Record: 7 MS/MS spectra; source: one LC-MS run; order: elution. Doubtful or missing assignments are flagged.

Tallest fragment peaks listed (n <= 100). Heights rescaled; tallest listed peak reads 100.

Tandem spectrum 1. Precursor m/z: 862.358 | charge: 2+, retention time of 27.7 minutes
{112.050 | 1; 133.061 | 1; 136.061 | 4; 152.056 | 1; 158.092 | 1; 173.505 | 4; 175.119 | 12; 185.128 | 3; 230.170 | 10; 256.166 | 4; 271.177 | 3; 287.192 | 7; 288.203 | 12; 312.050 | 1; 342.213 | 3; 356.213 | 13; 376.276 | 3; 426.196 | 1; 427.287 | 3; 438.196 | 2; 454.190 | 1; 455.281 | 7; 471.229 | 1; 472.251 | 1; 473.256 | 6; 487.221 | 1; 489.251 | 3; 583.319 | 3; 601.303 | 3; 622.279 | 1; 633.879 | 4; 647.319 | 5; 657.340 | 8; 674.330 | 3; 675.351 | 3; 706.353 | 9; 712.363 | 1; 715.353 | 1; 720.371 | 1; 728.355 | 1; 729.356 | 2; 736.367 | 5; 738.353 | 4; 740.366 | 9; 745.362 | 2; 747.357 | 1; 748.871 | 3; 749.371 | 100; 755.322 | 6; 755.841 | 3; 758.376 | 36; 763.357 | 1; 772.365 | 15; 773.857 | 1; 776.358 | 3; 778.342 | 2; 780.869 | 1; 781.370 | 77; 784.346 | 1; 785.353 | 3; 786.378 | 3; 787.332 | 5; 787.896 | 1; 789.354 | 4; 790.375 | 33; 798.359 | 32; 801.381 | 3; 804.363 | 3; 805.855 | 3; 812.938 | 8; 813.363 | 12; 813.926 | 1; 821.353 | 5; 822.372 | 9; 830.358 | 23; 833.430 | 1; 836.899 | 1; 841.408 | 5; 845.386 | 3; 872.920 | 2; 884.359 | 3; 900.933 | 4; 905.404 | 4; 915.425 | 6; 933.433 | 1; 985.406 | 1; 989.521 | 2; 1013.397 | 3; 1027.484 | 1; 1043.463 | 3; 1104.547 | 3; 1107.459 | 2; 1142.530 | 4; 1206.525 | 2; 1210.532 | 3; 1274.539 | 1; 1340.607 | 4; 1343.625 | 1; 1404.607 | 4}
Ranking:
1. (tmt)-GS(ph)VSDEEM(ox)M(ox)ELR (0.99)
Fragment annotation: 175.119 is y1+ | 288.203 is y2+ | 287.192 is b1+ | 454.190 is b2+ | 755.322 is b5+ | 884.359 is b6+ | 1013.397 is b7+ | 158.092 is y1-NH3+ | 271.177 is y2-NH3+ | 647.319 is y5-CH4SO+ | 776.358 is y6-CH4SO+ | 905.404 is y7-CH4SO+ | 1107.459 is y9-CH4SO+ | 1206.525 is y10-CH4SO+ | 356.213 is b2-H3PO4+ | 455.281 is b3-H3PO4+ | 622.279 is b4-H2O+ | 657.340 is b5-H3PO4+ | 786.378 is b6-H3PO4+ | 915.425 is b7-H3PO4+ | 426.196 is a2+ | 985.406 is a7+ | 813.363 is prec-H3PO4++ | 830.358 is prec-CH4SO++ | 230.170 is whole tag

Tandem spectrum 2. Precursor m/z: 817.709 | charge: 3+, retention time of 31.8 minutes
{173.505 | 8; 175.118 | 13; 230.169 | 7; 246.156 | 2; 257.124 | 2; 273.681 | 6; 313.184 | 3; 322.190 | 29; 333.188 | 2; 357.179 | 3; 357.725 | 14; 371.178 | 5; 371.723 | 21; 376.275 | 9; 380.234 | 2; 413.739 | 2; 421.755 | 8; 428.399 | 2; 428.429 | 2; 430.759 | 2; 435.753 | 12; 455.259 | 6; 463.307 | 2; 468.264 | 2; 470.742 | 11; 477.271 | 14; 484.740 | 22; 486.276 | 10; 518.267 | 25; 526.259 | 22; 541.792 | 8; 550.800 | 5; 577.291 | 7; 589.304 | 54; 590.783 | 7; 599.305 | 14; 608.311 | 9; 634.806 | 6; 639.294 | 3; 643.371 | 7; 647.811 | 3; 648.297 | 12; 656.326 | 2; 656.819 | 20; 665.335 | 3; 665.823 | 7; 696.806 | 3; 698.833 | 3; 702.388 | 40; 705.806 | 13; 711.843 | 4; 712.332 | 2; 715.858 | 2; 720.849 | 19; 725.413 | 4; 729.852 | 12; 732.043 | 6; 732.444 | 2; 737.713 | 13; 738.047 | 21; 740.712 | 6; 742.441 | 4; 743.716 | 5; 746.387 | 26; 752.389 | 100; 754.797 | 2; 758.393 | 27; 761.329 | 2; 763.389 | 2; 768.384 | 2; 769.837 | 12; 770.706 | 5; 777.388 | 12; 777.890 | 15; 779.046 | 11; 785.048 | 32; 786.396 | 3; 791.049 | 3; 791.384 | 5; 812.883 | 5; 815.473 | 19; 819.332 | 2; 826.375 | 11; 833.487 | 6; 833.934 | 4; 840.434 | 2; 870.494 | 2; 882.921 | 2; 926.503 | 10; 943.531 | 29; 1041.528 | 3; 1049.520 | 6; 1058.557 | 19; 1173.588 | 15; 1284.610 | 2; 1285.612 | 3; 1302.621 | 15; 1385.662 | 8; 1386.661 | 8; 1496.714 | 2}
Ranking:
1. (tmt)-S(ph)RTSVQT(ph)EDDQLIAGQSAR (0.70)
2. (tmt)-SRTS(ph)VQT(ph)EDDQLIAGQSAR (0.20)
3. (tmt)-SRT(ph)SVQT(ph)EDDQLIAGQSAR (0.05)
The fragments leave the site open.
Fragment annotation (first sequence): 175.118 is y1+ | 246.156 is y2+ | 333.188 is y3+ | 518.267 is y5+ | 589.304 is y6+ | 702.388 is y7+ | 815.473 is y8+ | 943.531 is y9+ | 1058.557 is y10+ | 1173.588 is y11+ | 1302.621 is y12+ | 371.178 is b4++ | 484.740 is b6++ | 754.797 is b10++ | 926.503 is y9-NH3+ | 1041.528 is y10-NH3+ | 1284.610 is y12-H2O+ | 1285.612 is y12-NH3+ | 1385.662 is y13-H3PO4+ | 643.371 is b4-H3PO4+ | 322.190 is b4-H3PO4++ | 742.441 is b5-H3PO4+ | 371.723 is b5-H3PO4++ | 870.494 is b6-H3PO4+ | 435.753 is b6-H3PO4++ | 526.259 is b7-H3PO4++ | 590.783 is b8-H3PO4++ | 648.297 is b9-H3PO4++ | 705.806 is b10-H3PO4++ | 769.837 is b11-H3PO4++ | 826.375 is b12-H3PO4++ | 882.921 is b13-H3PO4++ | 785.048 is prec-H3PO4+++ | 257.124 is internal AGQ | 357.179 is internal DQL | 230.169 is whole tag | 1386.661 is y13-H3PO4+ isotope

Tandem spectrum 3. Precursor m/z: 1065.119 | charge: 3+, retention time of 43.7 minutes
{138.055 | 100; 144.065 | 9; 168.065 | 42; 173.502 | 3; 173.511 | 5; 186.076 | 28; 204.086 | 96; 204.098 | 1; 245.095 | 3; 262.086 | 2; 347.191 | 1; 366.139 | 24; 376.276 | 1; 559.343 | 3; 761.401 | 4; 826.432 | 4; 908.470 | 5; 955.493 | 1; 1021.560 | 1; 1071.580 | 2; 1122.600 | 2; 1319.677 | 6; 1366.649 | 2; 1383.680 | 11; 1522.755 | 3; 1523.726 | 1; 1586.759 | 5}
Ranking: none found

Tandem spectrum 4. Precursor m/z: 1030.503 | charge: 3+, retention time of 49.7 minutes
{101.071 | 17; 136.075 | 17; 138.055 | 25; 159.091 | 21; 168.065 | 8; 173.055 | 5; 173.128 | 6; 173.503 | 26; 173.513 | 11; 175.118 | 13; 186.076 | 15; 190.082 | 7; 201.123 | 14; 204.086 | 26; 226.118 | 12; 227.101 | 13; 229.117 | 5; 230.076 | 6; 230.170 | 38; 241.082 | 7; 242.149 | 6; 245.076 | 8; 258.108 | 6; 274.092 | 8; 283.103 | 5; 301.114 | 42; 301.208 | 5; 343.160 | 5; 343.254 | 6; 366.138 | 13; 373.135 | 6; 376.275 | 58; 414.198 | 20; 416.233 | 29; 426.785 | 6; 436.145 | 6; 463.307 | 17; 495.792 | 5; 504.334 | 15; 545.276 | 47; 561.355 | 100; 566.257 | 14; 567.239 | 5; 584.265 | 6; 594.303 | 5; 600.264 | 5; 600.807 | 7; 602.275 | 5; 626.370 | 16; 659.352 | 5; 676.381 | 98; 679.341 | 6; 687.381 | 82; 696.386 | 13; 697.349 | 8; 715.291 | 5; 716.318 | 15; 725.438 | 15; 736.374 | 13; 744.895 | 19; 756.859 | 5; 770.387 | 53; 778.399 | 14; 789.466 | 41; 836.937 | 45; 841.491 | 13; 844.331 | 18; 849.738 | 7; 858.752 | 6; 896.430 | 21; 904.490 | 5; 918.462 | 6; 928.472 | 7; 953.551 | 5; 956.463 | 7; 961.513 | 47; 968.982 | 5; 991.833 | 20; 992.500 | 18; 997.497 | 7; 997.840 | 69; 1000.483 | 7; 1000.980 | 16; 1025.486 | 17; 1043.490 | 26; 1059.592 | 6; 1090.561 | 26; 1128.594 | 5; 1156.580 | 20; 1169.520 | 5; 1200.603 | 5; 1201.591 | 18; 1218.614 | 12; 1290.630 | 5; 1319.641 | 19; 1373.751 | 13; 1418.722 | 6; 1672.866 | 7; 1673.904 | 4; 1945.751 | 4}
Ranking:
1. (tmt)-ADEPQWSLYPSDSQVS(ph)EEVK(tmt)TR (0.75)
2. (tmt)-ADEPQWSLYPSDSQVSEEVK(tmt)T(ph)R (0.15)
3. (tmt)-ADEPQWSLYPSDS(ph)QVSEEVK(tmt)TR (0.05)
The fragments leave the site open.
Fragment annotation (first sequence): 175.118 is y1+ | 495.792 is y6++ | 736.374 is y10++ | 301.208 is b1+ | 416.233 is b2+ | 545.276 is b3+ | 770.387 is b5+ | 956.463 is b6+ | 1043.490 is b7+ | 1156.580 is b8+ | 1319.641 is b9+ | 1059.592 is y7-H3PO4+ | 1373.751 is y10-H3PO4+ | 687.381 is y10-H3PO4++ | 744.895 is y11-H3PO4++ | 1672.866 is y13-H3PO4+ | 836.937 is y13-H3PO4++ | 918.462 is y14-H3PO4++ | 1025.486 is b7-H2O+ | 928.472 is a6+ | 997.840 is prec-H3PO4+++ | 101.071 is imm(Q) | 136.075 is imm(Y) | 159.091 is imm(W) | 230.170 is whole tag

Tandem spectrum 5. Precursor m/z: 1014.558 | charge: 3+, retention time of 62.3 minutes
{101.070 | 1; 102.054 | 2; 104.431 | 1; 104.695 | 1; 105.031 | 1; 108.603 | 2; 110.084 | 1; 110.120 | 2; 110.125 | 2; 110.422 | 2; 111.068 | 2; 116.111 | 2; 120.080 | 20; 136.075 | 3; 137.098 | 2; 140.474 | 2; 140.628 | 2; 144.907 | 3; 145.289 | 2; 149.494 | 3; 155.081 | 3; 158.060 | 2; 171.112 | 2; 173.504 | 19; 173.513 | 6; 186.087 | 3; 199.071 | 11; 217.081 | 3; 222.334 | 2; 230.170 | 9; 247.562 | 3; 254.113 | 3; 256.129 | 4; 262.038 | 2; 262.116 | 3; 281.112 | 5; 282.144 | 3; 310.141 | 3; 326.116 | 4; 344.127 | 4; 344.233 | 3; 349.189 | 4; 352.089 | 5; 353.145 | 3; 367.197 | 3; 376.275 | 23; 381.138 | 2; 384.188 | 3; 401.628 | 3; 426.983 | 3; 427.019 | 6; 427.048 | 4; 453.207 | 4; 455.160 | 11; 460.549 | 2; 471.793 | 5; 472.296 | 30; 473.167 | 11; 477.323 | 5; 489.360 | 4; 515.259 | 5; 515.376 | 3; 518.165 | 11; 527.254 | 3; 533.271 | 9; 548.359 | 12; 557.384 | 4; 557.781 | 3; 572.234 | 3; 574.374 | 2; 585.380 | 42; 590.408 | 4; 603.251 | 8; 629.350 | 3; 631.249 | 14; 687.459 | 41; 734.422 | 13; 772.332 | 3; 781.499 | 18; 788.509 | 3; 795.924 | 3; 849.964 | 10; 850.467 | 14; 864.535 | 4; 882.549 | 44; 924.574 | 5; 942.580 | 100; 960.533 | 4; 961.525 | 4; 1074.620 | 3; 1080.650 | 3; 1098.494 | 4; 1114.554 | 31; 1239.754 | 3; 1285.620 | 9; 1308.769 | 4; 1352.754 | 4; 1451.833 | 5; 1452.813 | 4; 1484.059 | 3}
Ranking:
1. (tmt)-IEIPVTPTGQSVPSS(ph)PSIPGTPTLK(tmt) (0.85)
2. (tmt)-IEIPVTPTGQSVPS(ph)SPSIPGTPTLK(tmt) (0.05)
The fragments leave the site open.
Fragment annotation (first sequence): 376.275 is y1+ | 489.360 is y2+ | 590.408 is y3+ | 687.459 is y4+ | 344.233 is y4++ | 788.509 is y5+ | 942.580 is y7+ | 471.793 is y7++ | 1239.754 is y10+ | 795.924 is y13++ | 472.296 is b2+ | 585.380 is b3+ | 781.499 is b5+ | 882.549 is b6+ | 1080.650 is b8+ | 1352.754 is b11+ | 1451.833 is b12+ | 924.574 is y7-H2O+ | 1308.769 is y11-H3PO4+ | 864.535 is b6-H2O+ | 557.384 is a3+ | 155.081 is internal PG | 186.087 is internal GQ | 256.129 is internal PTG | 352.089 is internal PSS(ph) | 384.188 is internal PTGQ | 101.070 is imm(Q) | 102.054 is imm(E) | 230.170 is whole tag

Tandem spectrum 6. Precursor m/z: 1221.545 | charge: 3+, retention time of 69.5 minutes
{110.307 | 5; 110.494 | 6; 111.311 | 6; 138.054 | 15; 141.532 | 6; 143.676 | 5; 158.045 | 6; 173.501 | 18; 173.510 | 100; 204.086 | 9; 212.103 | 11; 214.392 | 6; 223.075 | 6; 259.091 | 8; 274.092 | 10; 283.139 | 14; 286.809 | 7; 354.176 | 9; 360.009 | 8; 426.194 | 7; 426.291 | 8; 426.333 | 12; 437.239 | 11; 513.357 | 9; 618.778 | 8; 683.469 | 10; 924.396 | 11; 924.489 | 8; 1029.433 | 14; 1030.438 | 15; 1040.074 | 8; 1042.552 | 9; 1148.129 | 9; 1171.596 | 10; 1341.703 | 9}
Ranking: no peptide assigned

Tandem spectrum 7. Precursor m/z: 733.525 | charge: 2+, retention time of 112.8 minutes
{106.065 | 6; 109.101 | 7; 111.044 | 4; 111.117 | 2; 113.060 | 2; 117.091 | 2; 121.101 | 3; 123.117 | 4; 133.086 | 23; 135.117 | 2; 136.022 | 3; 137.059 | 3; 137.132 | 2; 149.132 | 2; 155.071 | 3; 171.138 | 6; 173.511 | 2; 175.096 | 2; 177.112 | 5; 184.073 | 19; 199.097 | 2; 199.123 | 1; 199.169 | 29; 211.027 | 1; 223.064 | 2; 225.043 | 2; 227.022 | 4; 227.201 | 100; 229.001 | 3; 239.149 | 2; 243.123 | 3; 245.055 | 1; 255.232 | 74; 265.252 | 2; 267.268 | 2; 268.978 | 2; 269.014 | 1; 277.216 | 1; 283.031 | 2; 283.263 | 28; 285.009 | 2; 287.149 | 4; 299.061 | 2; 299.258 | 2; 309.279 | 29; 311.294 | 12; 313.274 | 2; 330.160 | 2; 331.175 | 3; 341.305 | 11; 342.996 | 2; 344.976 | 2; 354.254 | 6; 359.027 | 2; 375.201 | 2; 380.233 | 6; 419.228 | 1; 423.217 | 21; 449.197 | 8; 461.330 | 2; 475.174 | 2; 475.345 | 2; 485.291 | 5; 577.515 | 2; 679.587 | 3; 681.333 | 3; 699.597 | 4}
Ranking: unassigned

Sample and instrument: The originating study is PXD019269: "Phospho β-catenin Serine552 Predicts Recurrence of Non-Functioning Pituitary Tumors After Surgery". The sample was taken from Homo sapiens. SDS lysis of frozen tumour tissue, pooling per subgroup, trypsin digestion, TMT 4-plex labelling, basic pH RP fractionation into 12 fractions, TiO2 phosphopeptide enrichment; nanoLC-MS/MS on Orbitrap Fusion/Velos, HCD, data-dependent. Sample details: material: pituitary tumour tissue; clinical group: non-functioning pituitary tumour; extract: TiO2 phosphopeptide enrichment; tmt channels: non-invasive/non-recurrent (126), invasive (127, 129), recurrent (130); fraction: bRPLC fraction 10. Proteins were digested with trypsin. Peptide fragmentation: HCD.